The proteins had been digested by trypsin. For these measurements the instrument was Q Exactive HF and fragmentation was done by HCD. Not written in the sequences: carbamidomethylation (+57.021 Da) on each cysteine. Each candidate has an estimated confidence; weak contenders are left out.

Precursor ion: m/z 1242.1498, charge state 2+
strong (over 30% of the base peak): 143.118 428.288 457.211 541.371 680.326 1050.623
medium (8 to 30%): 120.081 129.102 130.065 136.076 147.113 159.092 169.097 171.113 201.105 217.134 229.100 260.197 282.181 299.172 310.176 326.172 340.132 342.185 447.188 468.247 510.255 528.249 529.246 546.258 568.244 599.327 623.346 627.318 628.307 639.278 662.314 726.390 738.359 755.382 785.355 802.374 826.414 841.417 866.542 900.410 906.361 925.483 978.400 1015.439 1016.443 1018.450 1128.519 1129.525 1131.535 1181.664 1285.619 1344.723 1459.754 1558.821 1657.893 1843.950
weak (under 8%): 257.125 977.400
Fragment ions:
428.29,y4
1050.62,y10
457.21,int. PMLD
541.37,y5
143.12,a2
510.26,int. PSPLD
1558.82,y14
627.32,int. PMLDAV
528.25,int. PMLDA
866.54,y8
229.10,int. PM
136.08,imm. Y
1181.66,y11
1459.75,y13
299.17,b3
623.35,int. PSPLDI
342.19,int. PML
1344.72,y12
171.11,b2
169.10,int. PA
129.10,y1-H2O
147.11,y1
201.11,int. PM-CO
282.18,int. IPA
326.17,int. PLD
925.48,b9
826.41,b8
260.20,y2
1657.89,y15
1285.62,b12-NH3
755.38,b7
1843.95,y17
Match: GIQPMLDAVVDYMPSPLDIPAIK - firm
Modifications: none
Error: -0.0 ppm
Share of listed intensity explained: 63%
Precursor neutral mass: 2482.285 Da